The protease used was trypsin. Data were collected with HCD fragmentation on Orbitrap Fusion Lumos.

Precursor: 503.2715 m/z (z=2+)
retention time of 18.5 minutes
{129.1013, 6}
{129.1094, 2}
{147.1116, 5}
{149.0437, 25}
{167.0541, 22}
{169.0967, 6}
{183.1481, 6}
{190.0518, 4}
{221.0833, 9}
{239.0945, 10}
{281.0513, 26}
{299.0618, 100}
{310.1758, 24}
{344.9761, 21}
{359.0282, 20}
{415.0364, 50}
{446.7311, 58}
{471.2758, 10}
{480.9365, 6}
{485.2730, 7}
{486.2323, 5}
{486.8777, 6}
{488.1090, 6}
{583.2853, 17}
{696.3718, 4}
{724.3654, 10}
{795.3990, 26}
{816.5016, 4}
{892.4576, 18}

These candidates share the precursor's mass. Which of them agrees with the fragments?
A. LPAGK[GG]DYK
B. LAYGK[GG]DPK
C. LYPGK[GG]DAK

Option A: LPAGK[GG]DYK.

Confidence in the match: 0.99
Fragment annotation: 147.1116 y1 | 310.1758 y2 | 724.3654 y5 | 795.3990 y6 | 892.4576 y7 | 446.7311 y7 2+ | 696.3718 b6 | 129.1013 y1-H2O | 183.1481 a2 | 486.2323 int AGK[GG]D | 583.2853 int PAGK[GG]D